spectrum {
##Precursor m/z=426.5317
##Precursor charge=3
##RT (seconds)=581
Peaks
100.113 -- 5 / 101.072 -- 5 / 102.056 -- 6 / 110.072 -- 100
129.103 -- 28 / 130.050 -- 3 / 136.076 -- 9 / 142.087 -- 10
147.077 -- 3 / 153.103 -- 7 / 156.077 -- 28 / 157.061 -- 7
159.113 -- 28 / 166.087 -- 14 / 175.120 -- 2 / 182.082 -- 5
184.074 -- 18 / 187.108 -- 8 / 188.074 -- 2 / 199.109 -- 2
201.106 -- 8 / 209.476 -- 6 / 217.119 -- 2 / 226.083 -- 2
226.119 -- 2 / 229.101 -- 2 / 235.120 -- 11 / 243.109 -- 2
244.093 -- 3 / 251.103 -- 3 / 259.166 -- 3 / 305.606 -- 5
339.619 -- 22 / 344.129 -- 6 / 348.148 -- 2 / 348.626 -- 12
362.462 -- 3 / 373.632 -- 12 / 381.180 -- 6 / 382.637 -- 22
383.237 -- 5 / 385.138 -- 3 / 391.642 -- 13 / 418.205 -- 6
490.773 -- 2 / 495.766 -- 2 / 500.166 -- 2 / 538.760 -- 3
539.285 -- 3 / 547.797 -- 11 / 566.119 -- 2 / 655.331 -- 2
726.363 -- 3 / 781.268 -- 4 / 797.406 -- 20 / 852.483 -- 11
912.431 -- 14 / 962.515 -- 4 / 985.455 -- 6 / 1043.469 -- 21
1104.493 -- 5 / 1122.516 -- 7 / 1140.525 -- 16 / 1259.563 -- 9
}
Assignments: 156.08: y1, 655.33: y5, 726.36: y6, 797.41: y7, 912.43: y8, 1043.47: y9, 1140.53: y10, 235.12: b2, 1122.52: b10, 348.15: b3-H2O, 344.13: internal-PMD, 101.07: imm Q, 110.07: imm H
Proposed sequence: HPMDAAQRSQH (99%)
PTMs: none
Molecular formula: C51H80N20O17S
Theoretical neutral mass: 1276.5731 Da
Error: +0.1 ppm
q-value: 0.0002
Neutral mass: 1276.573 Da
Stretches of unproven order: Q7-Q10

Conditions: The sample is from Homo sapiens. Sample details: material: ovarian tumor tissue; clinical group: high-grade serous ovarian carcinoma; extract: MHC class I immunoprecipitated peptides (W6/32). No protease step here; the peptides were measured undigested. For these measurements the instrument was Q Exactive HF.